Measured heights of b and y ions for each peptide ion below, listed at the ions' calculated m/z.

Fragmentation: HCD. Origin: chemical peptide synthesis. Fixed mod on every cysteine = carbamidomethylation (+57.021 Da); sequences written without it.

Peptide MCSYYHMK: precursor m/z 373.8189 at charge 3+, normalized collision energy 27
<pre>
147.113 , 100 <y1>
208.110 , 2 <y3 2+>
278.153 , 34 <y2>
292.078 , 4 <b2>
371.173 , 12 <y5 2+>
379.110 , 3 <b3>
414.689 , 11 <y6 2+>
415.212 , 39 <y3>
494.704 , 20 <y7 2+>
578.276 , 49 <y4>
741.339 , 34 <y5>
828.371 , 26 <y6>
</pre>

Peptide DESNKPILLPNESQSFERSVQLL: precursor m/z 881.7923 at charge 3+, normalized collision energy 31
<pre>
132.102 , 44 <y1>
245.077 , 39 <b2>
245.186 , 93 <y2>
332.109 , 7 <b3>
373.245 , 20 <y3>
446.152 , 8 <b4>
449.237 , 10 <b8 2+>
505.779 , 9 <b9 2+>
574.247 , 18 <b5>
675.849 , 10 <b12 2+>
715.446 , 10 <y6>
784.384 , 37 <b7>
817.413 , 42 <y14 2+>
844.489 , 26 <y7>
873.955 , 31 <y15 2+>
897.468 , 67 <b8>
991.557 , 26 <y8>
1010.552 , 100 <b9>
1078.589 , 43 <y9>
1086.532 , 18 <b19 2+>
1136.066 , 28 <b20 2+>
1206.648 , 12 <y10>
1293.680 , 13 <y11>
</pre>

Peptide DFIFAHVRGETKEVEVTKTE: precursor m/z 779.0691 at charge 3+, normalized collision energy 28
<pre>
148.060 , 29 <y1>
249.108 , 63 <y2>
263.103 , 83 <b2>
376.187 , 42 <b3>
377.203 , 26 <y3>
478.251 , 16 <y4>
701.367 , 12 <b12 2+>
706.362 , 27 <y6>
731.351 , 15 <b6>
765.889 , 14 <b13 2+>
805.430 , 11 <y7>
815.423 , 12 <b14 2+>
830.420 , 10 <b7>
871.458 , 14 <y15 2+>
906.976 , 27 <y16 2+>
929.478 , 14 <b16 2+>
980.002 , 12 <b17 2+>
980.510 , 100 <y17 2+>
986.521 , 12 <b8>
1044.050 , 11 <b18 2+>
</pre>

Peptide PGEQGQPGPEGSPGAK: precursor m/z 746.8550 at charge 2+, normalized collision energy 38
<pre>
147.113 , 7 <y1>
155.081 , 24 <b2>
218.150 , 7 <y2>
275.171 , 8 <y3>
284.124 , 45 <b3>
371.690 , 2 <y8 2+>
372.224 , 72 <y4>
412.183 , 25 <b4>
448.727 , 3 <y10 2+>
459.256 , 9 <y5>
469.204 , 11 <b5>
516.278 , 18 <y6>
597.263 , 22 <b6>
645.320 , 2 <y7>
694.315 , 2 <b7>
742.373 , 18 <y8>
751.337 , 5 <b8>
799.394 , 13 <y9>
896.447 , 100 <y10>
977.432 , 1 <b10>
1081.527 , 7 <y12>
1121.486 , 2 <b12>
1209.586 , 2 <y13>
</pre>

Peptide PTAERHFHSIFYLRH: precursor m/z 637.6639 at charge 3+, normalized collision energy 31
<pre>
156.077 , 83 <y1>
199.108 , 18 <b2>
346.677 , 9 <b6 2+>
399.187 , 5 <b4>
420.212 , 12 <b7 2+>
425.262 , 14 <y3>
468.259 , 14 <y7 2+>
488.741 , 86 <b8 2+>
532.257 , 74 <b9 2+>
536.788 , 38 <y8 2+>
555.289 , 12 <b5>
588.325 , 35 <y4>
588.799 , 31 <b10 2+>
610.322 , 20 <y9 2+>
662.333 , 19 <b11 2+>
692.347 , 29 <b6>
735.394 , 93 <y5>
743.865 , 10 <b12 2+>
756.902 , 9 <y11 2+>
821.423 , 10 <y12 2+>
839.416 , 100 <b7>
848.478 , 49 <y6>
856.942 , 68 <y13 2+>
878.458 , 22 <b14 2+>
907.466 , 89 <y14 2+>
935.510 , 88 <y7>
976.475 , 12 <b8>
1072.569 , 11 <y8>
</pre>

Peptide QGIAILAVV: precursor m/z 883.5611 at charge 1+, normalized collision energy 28
<pre>
186.087 , 7 <b2>
217.155 , 4 <y2>
299.171 , 41 <b3>
370.208 , 100 <b4>
401.276 , 6 <y4>
483.293 , 96 <b5>
514.360 , 4 <y5>
596.377 , 47 <b6>
667.414 , 76 <b7>
766.482 , 51 <b8>
</pre>

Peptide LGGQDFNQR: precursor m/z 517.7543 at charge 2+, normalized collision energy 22
<pre>
171.113 , 47 <b2>
175.119 , 19 <y1>
228.134 , 17 <b3>
303.178 , 20 <y2>
340.162 , 1 <y5 2+>
356.193 , 38 <b4>
404.191 , 22 <y6 2+>
417.220 , 52 <y3>
432.702 , 78 <y7 2+>
461.212 , 61 <y8 2+>
471.220 , 31 <b5>
564.289 , 60 <y4>
618.288 , 8 <b6>
679.316 , 100 <y5>
732.331 , 2 <b7>
807.374 , 11 <y6>
860.390 , 3 <b8>
864.396 , 40 <y7>
921.417 , 73 <y8>
</pre>

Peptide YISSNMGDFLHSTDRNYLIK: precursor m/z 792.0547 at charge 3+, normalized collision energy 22
<pre>
147.113 , 1 <y1>
260.197 , 1 <y2>
277.155 , 27 <b2>
364.187 , 4 <b3>
403.748 , 1 <y6 2+>
555.301 , 1 <y9 2+>
565.262 , 1 <b5>
623.831 , 1 <y10 2+>
696.302 , 2 <b6>
753.907 , 3 <y12 2+>
806.488 , 1 <y6>
839.931 , 13 <y14 2+>
905.451 , 8 <y15 2+>
919.910 , 1 <b16 2+>
962.473 , 8 <y16 2+>
1005.989 , 11 <y17 2+>
1022.563 , 1 <y8>
1049.505 , 100 <y18 2+>
1057.984 , 1 <b18 2+>
1106.047 , 3 <y19 2+>
1114.526 , 1 <b19 2+>
</pre>